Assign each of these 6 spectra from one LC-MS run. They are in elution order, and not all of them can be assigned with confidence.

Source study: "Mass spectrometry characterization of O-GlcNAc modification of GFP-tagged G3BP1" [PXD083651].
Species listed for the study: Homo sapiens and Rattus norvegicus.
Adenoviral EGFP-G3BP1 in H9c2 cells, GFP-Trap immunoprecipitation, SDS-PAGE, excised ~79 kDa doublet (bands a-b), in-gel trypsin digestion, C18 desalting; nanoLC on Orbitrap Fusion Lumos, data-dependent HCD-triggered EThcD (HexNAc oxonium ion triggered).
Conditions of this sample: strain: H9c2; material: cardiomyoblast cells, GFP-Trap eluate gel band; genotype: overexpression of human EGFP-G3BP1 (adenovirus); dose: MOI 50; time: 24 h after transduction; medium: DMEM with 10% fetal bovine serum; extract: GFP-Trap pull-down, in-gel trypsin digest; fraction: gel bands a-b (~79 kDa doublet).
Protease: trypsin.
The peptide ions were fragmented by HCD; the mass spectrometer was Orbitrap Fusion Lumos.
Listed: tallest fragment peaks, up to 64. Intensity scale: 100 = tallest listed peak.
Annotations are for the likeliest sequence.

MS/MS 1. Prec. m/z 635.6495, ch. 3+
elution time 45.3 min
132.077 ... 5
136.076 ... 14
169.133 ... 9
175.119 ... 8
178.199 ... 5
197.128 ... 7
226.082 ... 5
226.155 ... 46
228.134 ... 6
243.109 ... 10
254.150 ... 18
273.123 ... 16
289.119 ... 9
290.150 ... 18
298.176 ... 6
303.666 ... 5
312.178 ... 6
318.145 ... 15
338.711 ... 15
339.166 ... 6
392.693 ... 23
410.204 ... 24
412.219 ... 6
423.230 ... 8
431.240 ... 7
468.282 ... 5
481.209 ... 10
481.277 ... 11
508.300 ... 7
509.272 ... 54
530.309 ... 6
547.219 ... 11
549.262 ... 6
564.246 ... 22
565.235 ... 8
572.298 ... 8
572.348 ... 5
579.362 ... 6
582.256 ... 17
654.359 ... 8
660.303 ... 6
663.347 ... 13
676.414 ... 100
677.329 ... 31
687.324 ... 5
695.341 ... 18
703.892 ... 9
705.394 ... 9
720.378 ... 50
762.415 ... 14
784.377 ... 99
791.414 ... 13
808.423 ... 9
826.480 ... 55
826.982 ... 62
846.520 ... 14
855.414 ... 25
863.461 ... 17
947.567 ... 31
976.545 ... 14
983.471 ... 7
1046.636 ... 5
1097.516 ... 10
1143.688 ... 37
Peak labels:
175.119: y1 +R
312.178: y2 +H
572.298: y4 +M(+15.99)L
687.324: y5 +D
784.377: y6 +P
392.693: y6++
855.414: y7 +A
983.471: y8 +Q
1097.516: y9 +N
549.262: y9++
318.145: b2 +(+26.02)-QY
481.209: b3 +Y
582.256: b4 +T
695.341: b5 +L
808.423: b6 +L
508.300: y4-CH4SO
720.378: y6-CH4SO
791.414: y7-CH4SO
564.246: b4-H2O
565.235: b4-NH3
677.329: b5-H2O
290.150: a2
136.076: imm(Y)
Top hit: (+26.02)-QYYTLLNQAPDM(+15.99)LHR
Certainty: probable, 90%
Could also be: -
Calculated monoisotopic mass: 1903.9251 Da
Observed mass: 1903.927 Da

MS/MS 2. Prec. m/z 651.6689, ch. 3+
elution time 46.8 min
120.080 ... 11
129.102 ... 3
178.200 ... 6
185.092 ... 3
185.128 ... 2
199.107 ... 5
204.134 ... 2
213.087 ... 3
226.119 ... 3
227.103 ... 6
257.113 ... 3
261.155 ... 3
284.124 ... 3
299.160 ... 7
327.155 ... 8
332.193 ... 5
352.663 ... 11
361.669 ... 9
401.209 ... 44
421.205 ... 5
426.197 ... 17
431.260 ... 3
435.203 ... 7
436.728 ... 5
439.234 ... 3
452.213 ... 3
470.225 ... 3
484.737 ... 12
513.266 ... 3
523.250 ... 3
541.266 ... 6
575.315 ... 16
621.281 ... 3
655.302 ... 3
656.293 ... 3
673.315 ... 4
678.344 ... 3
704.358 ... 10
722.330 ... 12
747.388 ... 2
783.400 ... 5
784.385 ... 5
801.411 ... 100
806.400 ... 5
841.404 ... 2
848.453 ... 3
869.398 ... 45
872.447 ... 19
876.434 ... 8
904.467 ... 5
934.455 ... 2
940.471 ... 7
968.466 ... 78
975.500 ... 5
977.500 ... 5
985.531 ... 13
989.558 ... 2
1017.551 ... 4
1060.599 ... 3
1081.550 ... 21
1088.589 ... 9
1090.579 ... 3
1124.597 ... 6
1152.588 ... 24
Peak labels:
261.155: y2 +NK
332.193: y3 +A
431.260: y4 +V
575.315: y6 +GS
704.358: y7 +E
801.411: y8 +P
401.209: y8++
872.447: y9 +A
436.728: y9++
985.531: y10 +L
621.281: b4
722.330: b5 +T
361.669: b5++
869.398: b6 +F
435.203: b6++
968.466: b7 +V
484.737: b7++
1081.550: b8 +L
1152.588: b9 +A
129.102: y1-H2O
783.400: y8-H2O
784.385: y8-NH3
352.663: b5-H2O++
426.197: b6-H2O++
904.467: b7-CH4SO
1017.551: b8-CH4SO
1088.589: b9-CH4SO
841.404: a6
940.471: a7
1124.597: a9
185.128: internal LA
199.107: internal PE-CO
227.103: internal PE
284.124: internal PEG
470.225: internal PEGSV
541.266: internal PEGSVA
120.080: imm(F)
Top hit: (+42.01)-RFM(+15.99)QTFVLAPEGSVANK
Certainty: favoured, 75%
Could also be: -
Observed mass: 1951.985 Da

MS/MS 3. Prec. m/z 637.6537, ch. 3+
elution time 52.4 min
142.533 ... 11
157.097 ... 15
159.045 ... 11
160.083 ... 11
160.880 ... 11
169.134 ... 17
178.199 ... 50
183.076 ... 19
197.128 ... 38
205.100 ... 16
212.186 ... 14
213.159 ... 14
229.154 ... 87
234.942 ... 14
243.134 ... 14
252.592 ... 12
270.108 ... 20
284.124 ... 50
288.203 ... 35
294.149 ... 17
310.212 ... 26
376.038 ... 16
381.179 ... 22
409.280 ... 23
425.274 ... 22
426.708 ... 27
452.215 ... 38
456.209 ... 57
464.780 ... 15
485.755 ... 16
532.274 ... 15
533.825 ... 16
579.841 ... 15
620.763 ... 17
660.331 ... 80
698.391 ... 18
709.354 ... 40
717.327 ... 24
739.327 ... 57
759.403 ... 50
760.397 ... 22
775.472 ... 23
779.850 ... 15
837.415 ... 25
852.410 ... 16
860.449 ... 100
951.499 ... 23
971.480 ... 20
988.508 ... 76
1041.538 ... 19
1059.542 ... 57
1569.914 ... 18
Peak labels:
288.203: y2 +LR
532.274: y4 +ED
660.331: y5 +Q
759.403: y6 +V
860.449: y7 +T
988.508: y8 +Q
1059.542: y9 +A
456.209: b5
739.327: b8 +PAD
852.410: b9 +I
971.480: y8-NH3
485.755: y8-H2O++
1041.538: y9-H2O
183.076: b2-H2O
270.108: b3-H2O
284.124: internal PAD
452.215: internal PAPAD
Top hit: (+26.02)-SSSPAPADIAQTVQEDLR
Certainty: probable, 85%
Could also be: -
Calculated monoisotopic mass: 1909.9381 Da
Protein match: Ras GTPase-activating protein-binding protein 1 (G3BP1, Q13283)
Position in protein: 230-247
Protein's organism: Homo sapiens
Observed mass: 1909.939 Da

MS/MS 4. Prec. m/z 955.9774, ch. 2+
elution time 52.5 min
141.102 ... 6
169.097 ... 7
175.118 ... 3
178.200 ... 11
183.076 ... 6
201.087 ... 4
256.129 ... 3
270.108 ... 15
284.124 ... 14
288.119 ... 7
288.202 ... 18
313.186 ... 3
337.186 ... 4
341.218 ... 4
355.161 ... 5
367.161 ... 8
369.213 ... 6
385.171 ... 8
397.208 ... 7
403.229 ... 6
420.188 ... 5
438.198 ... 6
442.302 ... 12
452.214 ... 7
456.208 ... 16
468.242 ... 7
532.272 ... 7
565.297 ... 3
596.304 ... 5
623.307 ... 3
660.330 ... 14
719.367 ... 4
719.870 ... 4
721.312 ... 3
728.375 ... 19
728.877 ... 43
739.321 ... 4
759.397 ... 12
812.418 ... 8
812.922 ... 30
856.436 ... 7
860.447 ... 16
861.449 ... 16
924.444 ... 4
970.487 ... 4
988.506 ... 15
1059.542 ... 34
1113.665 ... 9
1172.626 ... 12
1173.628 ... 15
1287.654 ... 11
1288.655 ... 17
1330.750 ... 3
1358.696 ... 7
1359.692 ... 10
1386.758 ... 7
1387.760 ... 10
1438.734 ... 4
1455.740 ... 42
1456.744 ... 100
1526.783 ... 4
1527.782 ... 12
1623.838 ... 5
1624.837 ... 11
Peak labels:
175.118: y1 +R
288.202: y2 +L
403.229: y3 +D
532.272: y4 +E
660.330: y5 +Q
759.397: y6 +V
860.447: y7 +T
988.506: y8 +Q
1059.542: y9 +A
1172.626: y10 +I
1287.654: y11 +D
1358.696: y12 +A
1455.740: y13 +P
728.375: y13++
1526.783: y14 +A
1623.838: y15 +P
812.418: y15++
201.087: b2 +(+26.02)-SS
288.119: b3 +S
385.171: b4 +P
456.208: b5 +A
739.321: b8 +PAD
970.487: y8-H2O
719.367: y13-H2O++
183.076: b2-H2O
270.108: b3-H2O
367.161: b4-H2O
438.198: b5-H2O
721.312: b8-H2O
141.102: internal PA-CO
169.097: internal PA
256.129: internal SPA
284.124: internal PAD
313.186: internal IAQ
337.186: internal PAPA
355.161: internal APAD
397.208: internal PADI
452.214: internal PAPAD
468.242: internal PADIA
565.297: internal PAPADI
596.304: internal PADIAQ
719.870: y13-H2O++ iso1
861.449: y7 iso1
1173.628: y10 iso1
1288.655: y11 iso1
1359.692: y12 iso1
Top hit: (+26.02)-SSSPAPADIAQTVQEDLR
Certainty: probable, 85%
Could also be: -
Calculated monoisotopic mass: 1909.9381 Da
Protein match: Ras GTPase-activating protein-binding protein 1 (G3BP1, Q13283)
Position in protein: 230-247
Protein's organism: Homo sapiens
Observed mass: 1909.940 Da

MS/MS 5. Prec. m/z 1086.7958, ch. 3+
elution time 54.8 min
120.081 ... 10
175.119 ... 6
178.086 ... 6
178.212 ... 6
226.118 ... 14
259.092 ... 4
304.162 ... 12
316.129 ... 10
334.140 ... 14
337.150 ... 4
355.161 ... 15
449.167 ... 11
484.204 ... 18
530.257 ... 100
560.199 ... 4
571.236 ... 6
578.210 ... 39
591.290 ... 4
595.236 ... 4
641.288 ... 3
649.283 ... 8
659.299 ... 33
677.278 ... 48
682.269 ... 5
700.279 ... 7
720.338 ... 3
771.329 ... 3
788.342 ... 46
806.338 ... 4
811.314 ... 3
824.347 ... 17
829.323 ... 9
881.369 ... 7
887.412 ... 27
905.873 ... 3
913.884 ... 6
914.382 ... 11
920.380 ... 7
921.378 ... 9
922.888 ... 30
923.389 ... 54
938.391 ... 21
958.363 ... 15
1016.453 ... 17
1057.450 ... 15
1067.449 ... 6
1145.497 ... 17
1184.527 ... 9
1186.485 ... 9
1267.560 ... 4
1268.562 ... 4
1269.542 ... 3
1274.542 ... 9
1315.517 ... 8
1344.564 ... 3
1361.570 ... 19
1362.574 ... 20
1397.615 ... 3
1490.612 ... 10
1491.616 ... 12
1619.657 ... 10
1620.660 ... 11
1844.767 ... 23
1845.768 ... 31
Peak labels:
175.119: y1 +R
304.162: y2 +E
530.257: y4 +PE
659.299: y5 +E
788.342: y6 +E
887.412: y7 +V
1016.453: y8 +E
1145.497: y9 +E
1274.542: y10 +E
1361.570: y11 +S
1490.612: y12 +E
1619.657: y13 +E
1844.767: y15 +PQ
922.888: y15++
334.140: b2 +(+42.01)-YQ
449.167: b3 +D
578.210: b4 +E
677.278: b5 +V
824.347: b6 +F
881.369: b7 +G
938.391: b8 +G
1184.527: b10 +FV
641.288: y5-H2O
913.884: y15-H2O++
914.382: y15-NH3++
316.129: b2-H2O
560.199: b4-H2O
806.338: b6-H2O
920.380: b8-H2O
1067.449: b9-H2O
1267.560: b11-H2O
178.086: a1
649.283: a5
226.118: internal PQ
259.092: internal EE
337.150: internal EPQ-H2O
355.161: internal EPQ
484.204: internal EPQE
571.236: internal PQEES
700.279: internal PQEESE
120.081: imm(F)
923.389: y15++ iso1
1268.562: b11-H2O iso1
1362.574: y11 iso1
1491.616: y12 iso1
1620.660: y13 iso1
1845.768: y15 iso1
Top hit: (+42.01)-YQDEVFGGFVTEPQEESEEEVEEPEER
Certainty: probable, 85%
Could also be: -
Calculated monoisotopic mass: 3257.3684 Da
Observed mass: 3257.366 Da

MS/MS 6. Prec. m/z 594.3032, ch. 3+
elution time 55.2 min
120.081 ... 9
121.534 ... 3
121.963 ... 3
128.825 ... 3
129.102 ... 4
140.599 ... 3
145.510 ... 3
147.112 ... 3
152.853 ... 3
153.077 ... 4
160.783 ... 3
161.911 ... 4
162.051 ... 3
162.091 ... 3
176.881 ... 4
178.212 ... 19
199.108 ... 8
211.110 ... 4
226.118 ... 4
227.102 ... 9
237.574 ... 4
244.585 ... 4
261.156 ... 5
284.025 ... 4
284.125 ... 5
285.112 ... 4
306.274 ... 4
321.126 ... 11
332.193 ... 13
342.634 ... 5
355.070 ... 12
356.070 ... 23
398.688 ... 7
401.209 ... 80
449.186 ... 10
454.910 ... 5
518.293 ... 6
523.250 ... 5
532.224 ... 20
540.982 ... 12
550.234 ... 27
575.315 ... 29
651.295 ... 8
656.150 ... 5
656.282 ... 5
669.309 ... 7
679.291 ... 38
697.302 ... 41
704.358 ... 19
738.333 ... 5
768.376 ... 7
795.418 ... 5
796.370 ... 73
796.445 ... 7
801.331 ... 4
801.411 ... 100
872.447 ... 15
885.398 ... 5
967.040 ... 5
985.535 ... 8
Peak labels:
147.112: y1 +K
261.156: y2 +N
332.193: y3 +A
518.293: y5 +SV
575.315: y6 +G
704.358: y7 +E
801.411: y8 +P
401.209: y8++
872.447: y9 +A
985.535: y10 +L
321.126: b2 +(+42.01)-FM
449.186: b3 +Q
550.234: b4 +T
697.302: b5 +F
796.370: b6 +V
129.102: y1-H2O
532.224: b4-H2O
679.291: b5-H2O
162.091: a1
669.309: a5
768.376: a6
199.108: internal PE-CO
227.102: internal PE
284.125: internal PEG
120.081: imm(F)
Top hit: (+42.01)-FMQTFVLAPEGSVANK
Certainty: probable, 90%
Could also be: -
Calculated monoisotopic mass: 1779.8866 Da
Observed mass: 1779.888 Da